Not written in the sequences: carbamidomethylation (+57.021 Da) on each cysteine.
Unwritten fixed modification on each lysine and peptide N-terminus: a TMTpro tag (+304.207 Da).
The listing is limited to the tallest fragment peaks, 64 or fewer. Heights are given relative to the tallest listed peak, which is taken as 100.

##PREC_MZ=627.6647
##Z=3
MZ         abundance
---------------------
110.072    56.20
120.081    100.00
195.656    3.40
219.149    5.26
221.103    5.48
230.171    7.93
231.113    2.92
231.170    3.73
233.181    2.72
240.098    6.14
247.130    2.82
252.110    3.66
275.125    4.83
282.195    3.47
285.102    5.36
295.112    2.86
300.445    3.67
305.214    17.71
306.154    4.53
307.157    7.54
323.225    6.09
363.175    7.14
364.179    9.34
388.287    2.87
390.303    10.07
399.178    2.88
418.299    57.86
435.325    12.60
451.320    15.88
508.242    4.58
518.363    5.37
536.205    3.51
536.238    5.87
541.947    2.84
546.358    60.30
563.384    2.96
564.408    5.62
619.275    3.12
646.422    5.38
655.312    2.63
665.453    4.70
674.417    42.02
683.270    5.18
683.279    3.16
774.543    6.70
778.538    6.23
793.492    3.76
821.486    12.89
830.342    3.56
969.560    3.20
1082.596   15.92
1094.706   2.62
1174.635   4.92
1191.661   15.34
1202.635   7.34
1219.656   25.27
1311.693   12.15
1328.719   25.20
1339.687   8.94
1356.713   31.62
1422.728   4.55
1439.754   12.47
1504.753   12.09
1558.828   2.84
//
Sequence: LQQFFNHHM(ox)FVL
Posterior probability: 0.98
Mods: oxidation on M9
Calculated monoisotopic mass: 1879.9728 Da
Mass error: -0.3 ppm
Backbone bonds with an ion: 8 of 11
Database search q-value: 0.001
Precursor neutral mass: 1879.972 Da
Termini: one end was not made by the enzyme
Residues the ladder does not order: F5-N6, M9-F10, V11-L12
Annotation: 120.08 [F immonium] | 546.36 [b2+] | 418.30 [b1+] | 110.07 [H immonium] | 674.42 [b3+] | 1356.71 [b8+] | 1219.66 [b7+] | 1328.72 [a8+] | 305.21 [cleaved tag] | 1082.60 [b6+] | 1191.66 [a7+] | 821.49 [b4+] | 1439.75 [b9-CH4SO+] | 390.30 [a1+] | 1339.69 [b8-NH3+] | 1202.64 [b7-NH3+] | 536.24 [FNHH internal] | 646.42 [a3+] | 518.36 [a2+] | 285.10 [HM(ox) internal] | 275.13 [HH internal] | 793.49 [a4+] | 231.17 [y2+] | 252.11 [NH internal] | 536.21 [NHHM(ox) internal] | 399.18 [FNH internal] | 295.11 [M(ox)F internal] | 247.13 [HH-CO internal]

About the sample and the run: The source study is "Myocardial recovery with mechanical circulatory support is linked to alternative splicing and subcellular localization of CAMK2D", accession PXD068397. Taxonomy: Homo sapiens. The proteins had been digested by trypsin. Spectrometer: Q Exactive HF-X. Fragment peaks have been charge-reduced to 1+ wherever their charge could be determined.